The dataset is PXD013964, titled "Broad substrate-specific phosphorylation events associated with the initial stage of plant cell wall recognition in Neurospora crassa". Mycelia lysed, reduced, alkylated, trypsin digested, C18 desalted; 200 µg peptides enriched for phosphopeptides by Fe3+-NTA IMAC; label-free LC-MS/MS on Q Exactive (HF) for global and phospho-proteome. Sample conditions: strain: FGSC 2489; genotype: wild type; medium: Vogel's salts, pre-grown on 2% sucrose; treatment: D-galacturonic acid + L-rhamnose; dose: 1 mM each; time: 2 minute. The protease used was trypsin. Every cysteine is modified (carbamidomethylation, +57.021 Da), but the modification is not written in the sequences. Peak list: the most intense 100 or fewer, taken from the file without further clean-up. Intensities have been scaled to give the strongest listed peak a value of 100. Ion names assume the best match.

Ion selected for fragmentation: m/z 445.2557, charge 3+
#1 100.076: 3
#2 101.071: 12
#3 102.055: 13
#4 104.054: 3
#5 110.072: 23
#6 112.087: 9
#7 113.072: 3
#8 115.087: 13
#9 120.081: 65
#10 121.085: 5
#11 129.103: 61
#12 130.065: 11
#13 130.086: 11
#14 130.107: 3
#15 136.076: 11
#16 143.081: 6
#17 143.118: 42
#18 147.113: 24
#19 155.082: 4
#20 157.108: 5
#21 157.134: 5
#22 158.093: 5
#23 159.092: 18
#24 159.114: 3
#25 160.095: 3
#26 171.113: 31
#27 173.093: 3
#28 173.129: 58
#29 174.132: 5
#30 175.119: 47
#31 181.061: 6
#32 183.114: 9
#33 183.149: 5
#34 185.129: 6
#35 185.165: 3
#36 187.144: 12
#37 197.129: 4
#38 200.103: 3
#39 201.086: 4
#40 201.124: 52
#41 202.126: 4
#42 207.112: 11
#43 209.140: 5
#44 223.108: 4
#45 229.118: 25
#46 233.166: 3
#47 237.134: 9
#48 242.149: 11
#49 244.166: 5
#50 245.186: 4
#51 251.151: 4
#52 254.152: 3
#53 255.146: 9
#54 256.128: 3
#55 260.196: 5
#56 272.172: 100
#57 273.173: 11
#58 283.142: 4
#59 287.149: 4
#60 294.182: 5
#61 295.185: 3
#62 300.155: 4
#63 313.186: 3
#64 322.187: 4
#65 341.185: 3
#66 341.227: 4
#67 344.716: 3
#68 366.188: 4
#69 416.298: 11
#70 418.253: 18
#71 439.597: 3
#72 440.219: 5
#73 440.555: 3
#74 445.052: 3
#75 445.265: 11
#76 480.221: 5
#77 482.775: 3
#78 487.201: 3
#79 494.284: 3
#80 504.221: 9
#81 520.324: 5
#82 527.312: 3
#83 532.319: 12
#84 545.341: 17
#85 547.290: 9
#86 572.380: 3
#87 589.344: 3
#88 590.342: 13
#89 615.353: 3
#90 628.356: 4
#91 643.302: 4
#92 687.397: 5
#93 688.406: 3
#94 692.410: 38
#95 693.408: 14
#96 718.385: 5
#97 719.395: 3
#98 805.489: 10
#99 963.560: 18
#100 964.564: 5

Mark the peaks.
175.12 y(1)+ +R | 416.30 y(3)+ +IK | 545.34 y(4)+ +E | 692.41 y(5)+ +F | 805.49 y(6)+ +I | 963.56 y(8)+ +GT | 229.12 b(2)+ +VE | 300.16 b(3)+ +A | 157.11 y(1)-H2O+ | 158.09 y(1)-NH3+ | 201.12 a(2)+ | 200.10 internal AAG | 102.06 immonium E | 112.09 immonium R-NH3 | 120.08 immonium F | 121.09 immonium F isotope | 202.13 a(2)+ isotope | 693.41 y(5)+ isotope | 964.56 y(8)+ isotope

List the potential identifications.
* VEAAGTIFEIKR [99%]